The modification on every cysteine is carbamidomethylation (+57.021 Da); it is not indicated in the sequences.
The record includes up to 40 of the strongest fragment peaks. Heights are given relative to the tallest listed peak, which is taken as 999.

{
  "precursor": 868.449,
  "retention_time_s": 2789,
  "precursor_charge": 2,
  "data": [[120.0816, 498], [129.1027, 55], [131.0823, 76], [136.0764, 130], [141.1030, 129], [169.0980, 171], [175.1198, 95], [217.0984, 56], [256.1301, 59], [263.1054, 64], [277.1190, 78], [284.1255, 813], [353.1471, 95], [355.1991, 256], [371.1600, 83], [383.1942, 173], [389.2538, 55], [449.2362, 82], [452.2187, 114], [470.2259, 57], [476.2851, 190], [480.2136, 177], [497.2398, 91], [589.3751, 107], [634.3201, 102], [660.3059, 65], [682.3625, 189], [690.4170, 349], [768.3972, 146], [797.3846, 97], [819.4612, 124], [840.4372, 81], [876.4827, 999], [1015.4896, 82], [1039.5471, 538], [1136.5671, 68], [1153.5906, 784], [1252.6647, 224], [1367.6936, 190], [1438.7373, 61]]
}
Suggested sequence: ISPADVNYGETLSTLR
Confidence: very strong, 99%
Formula: C75H122N20O27
Theoretical neutral mass: 1734.8788 Da
Matched intensity: 72%
Precursor neutral mass: 1734.883 Da
Residues whose order the peaks leave open: I1-S2, T14-L15
Ion assignments: 175.1198 y1 | 389.2538 y3 | 476.2851 y4 | 589.3751 y5 | 690.4170 y6 | 819.4612 y7 | 876.4827 y8 | 1039.5471 y9 | 1153.5906 y10 | 1252.6647 y11 | 1367.6936 y12 | 1438.7373 y13 | 768.3972 y14²⁺ | 1136.5671 y10-NH3 | 141.1030 internal-PA-CO | 169.0980 internal-PA | 256.1301 internal-SPA | 284.1255 internal-PAD | 371.1600 internal-SPAD | 383.1942 internal-PADV | 497.2398 internal-PADVN | 660.3059 internal-PADVNY | 136.0764 imm Y

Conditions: Sample organism: Homo sapiens. Acquired with HCD fragmentation.